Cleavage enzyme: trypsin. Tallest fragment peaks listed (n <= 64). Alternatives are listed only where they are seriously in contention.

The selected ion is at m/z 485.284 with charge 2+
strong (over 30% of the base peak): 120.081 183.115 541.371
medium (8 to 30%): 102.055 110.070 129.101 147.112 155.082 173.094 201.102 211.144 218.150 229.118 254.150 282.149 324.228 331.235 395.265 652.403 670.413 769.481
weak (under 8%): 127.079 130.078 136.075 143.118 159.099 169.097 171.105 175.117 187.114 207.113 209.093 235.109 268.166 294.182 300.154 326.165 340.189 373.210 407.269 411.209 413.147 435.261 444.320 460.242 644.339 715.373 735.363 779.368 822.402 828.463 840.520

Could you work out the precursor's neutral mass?
It comes to 968.553 Da, via (m/z − 1.00728) × 2.

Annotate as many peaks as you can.
| m/z | ion |
|---|---|
| 147.112 | y1 +K |
| 218.150 | y2 +A |
| 331.235 | y3 +L |
| 444.320 | y4 +I |
| 541.371 | y5 +P |
| 670.413 | y6 +E |
| 769.481 | y7 +V |
| 840.520 | y8 +A |
| 300.154 | b3 +EAV |
| 129.101 | y1-H2O |
| 652.403 | y6-H2O |
| 102.055 | a1 |
| 173.094 | a2 |
| 211.144 | int. PI |
| 229.118 | int. VE |
| 324.228 | int. PIL |
| 340.189 | int. EPI |
| 395.265 | int. PILA |

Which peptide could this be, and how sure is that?
EAVEPILAK
Reliability: 99%

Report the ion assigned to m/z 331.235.
m/z 331.235 represents y3, namely the last 3 residues (LAK), charge 1+.

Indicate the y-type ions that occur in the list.
y1, y2, y3, y4, y5, y6, y7 and y8.

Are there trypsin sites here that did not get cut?
Missed sites: 0.

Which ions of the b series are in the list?
b3.